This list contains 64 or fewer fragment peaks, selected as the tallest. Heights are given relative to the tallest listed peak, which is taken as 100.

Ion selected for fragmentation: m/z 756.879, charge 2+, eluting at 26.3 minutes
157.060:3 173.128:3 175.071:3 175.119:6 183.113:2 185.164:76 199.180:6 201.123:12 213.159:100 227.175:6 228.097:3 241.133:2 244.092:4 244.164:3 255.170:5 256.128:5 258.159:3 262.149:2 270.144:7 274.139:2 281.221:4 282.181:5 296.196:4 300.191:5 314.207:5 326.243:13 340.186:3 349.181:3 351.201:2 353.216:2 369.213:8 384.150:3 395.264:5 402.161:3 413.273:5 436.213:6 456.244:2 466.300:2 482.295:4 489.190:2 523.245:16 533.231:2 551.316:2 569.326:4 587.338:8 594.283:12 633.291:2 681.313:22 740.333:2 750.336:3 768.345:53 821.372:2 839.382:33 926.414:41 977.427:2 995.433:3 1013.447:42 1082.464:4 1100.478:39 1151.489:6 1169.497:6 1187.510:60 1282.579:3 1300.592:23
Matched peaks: 175.12 y1, 262.15 y2, 349.18 y3, 436.21 y4, 523.25 y5, 594.28 y6, 681.31 y7, 768.35 y8, 839.38 y9, 926.41 y10, 1013.45 y11, 1100.48 y12, 1187.51 y13, 1300.59 y14, 213.16 b2, 326.24 b3, 413.27 b4, 587.34 b6, 750.34 y8-H2O, 821.37 y9-H2O, 995.43 y11-H2O, 1082.46 y12-H2O, 1169.50 y13-H2O, 1282.58 y14-H2O, 395.26 b4-H2O, 482.30 b5-H2O, 569.33 b6-H2O, 185.16 a2, 157.06 int SS-H2O, 173.13 int LS-CO, 175.07 int SS, 183.11 int LS-H2O, 199.18 int LL-CO, 201.12 int LS, 227.18 int LL, 296.20 int LLS-H2O, 314.21 int LLS
Candidates, best first:
- VLLSSSSASSASSSSR [very strong, 99%]
Modifications: none | Chemical formula: C59H105N19O27 | Calculated mass: 1511.7427 Da | Backbone bonds with an ion: 14 of 15 | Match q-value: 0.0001 | Source protein: Desmoplakin b (LOC115591463, A0A671W225) | Location: 743-758 | Species: Sparus aurata

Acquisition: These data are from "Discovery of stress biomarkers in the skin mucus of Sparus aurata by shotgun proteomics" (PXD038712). Biological source: Sparus aurata. The sample: material: skin mucus; treatment: hypoxia. Protein cleavage by trypsin. Instrument | Q Exactive.